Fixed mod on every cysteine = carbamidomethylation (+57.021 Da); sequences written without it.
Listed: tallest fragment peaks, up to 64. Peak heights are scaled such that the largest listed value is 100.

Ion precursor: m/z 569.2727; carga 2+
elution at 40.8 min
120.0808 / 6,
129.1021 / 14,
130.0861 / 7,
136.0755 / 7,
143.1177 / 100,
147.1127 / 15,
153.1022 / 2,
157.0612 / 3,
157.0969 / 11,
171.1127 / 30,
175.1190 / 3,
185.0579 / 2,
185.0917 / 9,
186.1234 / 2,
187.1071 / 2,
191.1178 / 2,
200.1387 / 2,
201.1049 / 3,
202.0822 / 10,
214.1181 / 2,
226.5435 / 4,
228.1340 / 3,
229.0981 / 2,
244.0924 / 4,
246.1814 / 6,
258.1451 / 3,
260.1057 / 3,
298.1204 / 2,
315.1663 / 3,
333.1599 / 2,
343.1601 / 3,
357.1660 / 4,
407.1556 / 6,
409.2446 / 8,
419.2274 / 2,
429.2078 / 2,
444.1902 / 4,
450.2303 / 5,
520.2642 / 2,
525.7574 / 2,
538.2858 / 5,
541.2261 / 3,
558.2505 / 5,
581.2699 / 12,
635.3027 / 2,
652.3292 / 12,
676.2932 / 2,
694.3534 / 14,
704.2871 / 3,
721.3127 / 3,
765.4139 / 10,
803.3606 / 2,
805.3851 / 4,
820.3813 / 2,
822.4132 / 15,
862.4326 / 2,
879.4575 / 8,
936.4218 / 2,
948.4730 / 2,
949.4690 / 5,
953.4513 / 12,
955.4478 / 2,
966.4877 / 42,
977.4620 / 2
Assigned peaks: 175.1190: y1, 450.2303: y4, 581.2699: y5, 694.3534: y6, 822.4132: y7, 953.4513: y8, 525.7574: y9^2, 185.0917: b2, 444.1902: b4, 805.3851: y7-NH3, 936.4218: y8-NH3, 298.1204: b3-H2O, 157.0969: a2, 407.1556: MSST internal
Rank 1: SPMQIMSSTR, 99%
Modified residues: none; Molecular formula: C45H80N14O16S2; Calculated monoisotopic mass: 1136.5318 Da; Mass error: -0.8 ppm; Share of listed intensity explained: 21%; Cleavages seen: 7 of 9; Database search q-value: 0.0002; Taxon: Fervidobacterium pennivorans; Observed mass: 1136.531 Da; Stretches of unproven order: S7-T9
Probably co-isolated: AVSNLNEYVK (2+), giving 147.1127: y1, 171.1127: b2, 246.1814: y2, 258.1451: b3, 409.2446: y3, 538.2858: y4, 652.3292: y5, 765.4139: y6, 879.4575: y7, 966.4877: y8

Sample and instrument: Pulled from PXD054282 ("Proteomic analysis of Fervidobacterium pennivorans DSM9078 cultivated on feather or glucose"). Taxon: Fervidobacterium pennivorans DSM 9078. Conditions of this sample: strain: DSM 9078; genome: CP003260. Proteolysis was carried out with trypsin. Mass spectrometer: Orbitrap Exploris 480.